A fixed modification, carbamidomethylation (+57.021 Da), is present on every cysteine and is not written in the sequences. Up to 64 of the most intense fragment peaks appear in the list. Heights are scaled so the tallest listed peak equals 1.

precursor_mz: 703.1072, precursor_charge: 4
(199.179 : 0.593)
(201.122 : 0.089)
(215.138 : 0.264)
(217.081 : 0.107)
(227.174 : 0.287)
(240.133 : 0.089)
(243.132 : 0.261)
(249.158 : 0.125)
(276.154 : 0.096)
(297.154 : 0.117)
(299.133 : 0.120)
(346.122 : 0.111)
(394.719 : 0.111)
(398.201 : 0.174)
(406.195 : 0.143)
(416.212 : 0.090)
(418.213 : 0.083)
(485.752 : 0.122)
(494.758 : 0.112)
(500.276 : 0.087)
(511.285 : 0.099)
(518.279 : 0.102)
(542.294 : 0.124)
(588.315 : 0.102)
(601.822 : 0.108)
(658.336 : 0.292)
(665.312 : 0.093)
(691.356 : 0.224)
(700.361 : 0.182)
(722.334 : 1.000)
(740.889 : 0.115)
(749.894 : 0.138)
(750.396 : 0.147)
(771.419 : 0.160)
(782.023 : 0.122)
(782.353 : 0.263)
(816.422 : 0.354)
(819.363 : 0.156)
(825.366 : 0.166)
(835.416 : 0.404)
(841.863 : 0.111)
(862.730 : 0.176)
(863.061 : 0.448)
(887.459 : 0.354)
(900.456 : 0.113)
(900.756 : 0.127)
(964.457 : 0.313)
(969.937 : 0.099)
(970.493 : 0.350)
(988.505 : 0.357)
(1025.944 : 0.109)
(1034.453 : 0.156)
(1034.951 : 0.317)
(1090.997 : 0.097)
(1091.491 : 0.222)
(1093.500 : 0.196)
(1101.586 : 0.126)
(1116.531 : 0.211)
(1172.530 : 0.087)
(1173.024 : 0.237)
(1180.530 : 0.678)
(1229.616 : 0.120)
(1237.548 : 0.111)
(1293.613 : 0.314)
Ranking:
1. KAM[+15.9949]LQDIATLTGGTVISEEIGM[+15.9949]ELEK, 0.99
Mods: oxidation on M3 and oxidation on M22
Elemental formula: C119H205N29O44S2
Intensity explained: 59%
Cleavages seen: 15 of 25
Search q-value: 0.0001
Precursor neutral mass: 2808.400 Da
Matched peaks:
y6+ 722.334
y10+ 1180.530
y7+ 835.416
b9+ 988.505
b8+ 887.459
b7+ 816.422
b9-H2O+ 970.493
y11+ 1293.613
y8+ 964.457
y6-CH4SO+ 658.336
int TL 215.138
int EI 243.132
y10-CH4SO+ 1116.531
y9+ 1093.500
b14-H2O++ 700.361
y7-CH4SO+ 771.419
b15-H2O++ isotope 750.396
b15-H2O++ 749.894
b10+ 1101.586
b10-H2O++ 542.294
b9-H2O++ 485.752
y11-CH4SO+ 1229.616
y8-CH4SO+ 900.456
b9++ 494.758
int SEE 346.122
b11++ 601.822
int SE 217.081
b5+ 588.315
y4+ 518.279
y2+ 276.154
y5+ 665.312
int TV 201.122
y7++ 418.213

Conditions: For digestion, trypsin was used. Acquired on Orbitrap Fusion Lumos with HCD.